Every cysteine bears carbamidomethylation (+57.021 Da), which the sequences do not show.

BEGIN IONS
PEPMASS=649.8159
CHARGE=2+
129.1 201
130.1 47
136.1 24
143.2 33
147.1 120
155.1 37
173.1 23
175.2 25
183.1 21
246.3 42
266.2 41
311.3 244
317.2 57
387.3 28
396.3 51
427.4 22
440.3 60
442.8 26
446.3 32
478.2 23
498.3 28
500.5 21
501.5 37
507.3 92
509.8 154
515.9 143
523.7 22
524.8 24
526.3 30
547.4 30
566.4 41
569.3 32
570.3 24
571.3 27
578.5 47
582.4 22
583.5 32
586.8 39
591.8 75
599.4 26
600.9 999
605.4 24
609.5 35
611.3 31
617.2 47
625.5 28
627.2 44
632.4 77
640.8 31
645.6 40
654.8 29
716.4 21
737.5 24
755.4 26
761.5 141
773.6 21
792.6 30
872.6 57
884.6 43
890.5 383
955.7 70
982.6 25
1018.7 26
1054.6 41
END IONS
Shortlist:
- S(ph)LKEESVEAVK, very high, 99%
Intensity explained: 63%; Source protein: Nestin (NES, P48681); Observed mass: 1297.617 Da; Order not shown by the fragments: S6-V7
Marked peaks:
m/z 129.1: y1-H2O
m/z 147.1: y1
m/z 183.1: b2-H3PO4
m/z 246.3: y2
m/z 311.3: b3-H3PO4
m/z 317.2: y3
m/z 440.3: b4-H3PO4
m/z 446.3: y4
m/z 509.8: y9^2
m/z 566.4: y10^2
m/z 569.3: b5-H3PO4
m/z 600.9: prec-H3PO4^2
m/z 632.4: y6
m/z 755.4: b7-H3PO4
m/z 761.5: y7
m/z 884.6: b8-H3PO4
m/z 890.5: y8
m/z 982.6: b8
m/z 1018.7: y9
m/z 1054.6: b10-H3PO4

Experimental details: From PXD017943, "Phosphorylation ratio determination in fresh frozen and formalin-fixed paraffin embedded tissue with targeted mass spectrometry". Derived from Homo sapiens. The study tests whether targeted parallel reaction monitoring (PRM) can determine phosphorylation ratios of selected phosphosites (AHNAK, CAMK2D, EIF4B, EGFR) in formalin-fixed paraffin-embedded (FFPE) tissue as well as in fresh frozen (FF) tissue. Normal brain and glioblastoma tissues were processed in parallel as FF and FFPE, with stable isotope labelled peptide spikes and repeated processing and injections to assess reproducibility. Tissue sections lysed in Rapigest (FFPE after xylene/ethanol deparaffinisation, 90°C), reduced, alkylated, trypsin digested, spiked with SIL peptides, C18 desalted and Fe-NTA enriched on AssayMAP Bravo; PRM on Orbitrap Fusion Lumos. Recorded for this sample: material: formalin-fixed paraffin-embedded brain tissue; clinical group: glioblastoma multiforme. Acquisition was done on Orbitrap Fusion Lumos. Low-resolution MS/MS; allow 0.5 m/z on fragment masses.